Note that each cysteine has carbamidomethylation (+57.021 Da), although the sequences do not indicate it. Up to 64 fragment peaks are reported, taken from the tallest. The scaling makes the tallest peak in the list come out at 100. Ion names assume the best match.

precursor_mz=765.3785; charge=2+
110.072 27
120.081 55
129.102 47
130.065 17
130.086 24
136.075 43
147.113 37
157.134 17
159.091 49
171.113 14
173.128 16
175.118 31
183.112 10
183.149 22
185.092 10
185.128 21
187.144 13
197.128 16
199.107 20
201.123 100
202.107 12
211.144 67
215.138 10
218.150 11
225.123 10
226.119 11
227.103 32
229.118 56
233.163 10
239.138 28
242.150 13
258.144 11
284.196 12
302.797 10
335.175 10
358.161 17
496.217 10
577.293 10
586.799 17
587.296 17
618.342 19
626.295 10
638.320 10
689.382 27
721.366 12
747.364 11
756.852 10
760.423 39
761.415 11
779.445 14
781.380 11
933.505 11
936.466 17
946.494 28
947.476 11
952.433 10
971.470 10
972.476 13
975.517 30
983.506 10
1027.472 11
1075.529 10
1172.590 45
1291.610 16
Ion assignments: y1-18 at 129.102, y1-17 at 130.086, y1 at 147.113, immonium W at 159.091, a2 at 201.123, b2 at 229.118, b3 at 358.161, y11^2 at 586.799, y11^2 isotope at 587.296, y6 at 618.342, internal PEWAAA at 626.295, y7 at 689.382, precursor-17^2 at 756.852, y8 at 760.423, y9 at 946.494, y10 at 1075.529, y11 at 1172.590
Top candidate: N(deam)LEPEWAAAATEVK, probability 0.98
Molecular formula: C68H104N16O24 | Calculated monoisotopic mass: 1528.7409 Da | Matched intensity: 41% | Backbone bonds with an ion: 8 of 13 | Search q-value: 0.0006 | Taxon: Mus musculus | Measured neutral mass: 1528.742 Da

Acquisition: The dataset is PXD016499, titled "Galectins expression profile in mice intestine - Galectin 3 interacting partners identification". Source species: Mus musculus. The sample: strain: C57BL/6; material: jejunum enterocytes. Peptides were produced with trypsin as the protease. The data were collected using HCD fragmentation.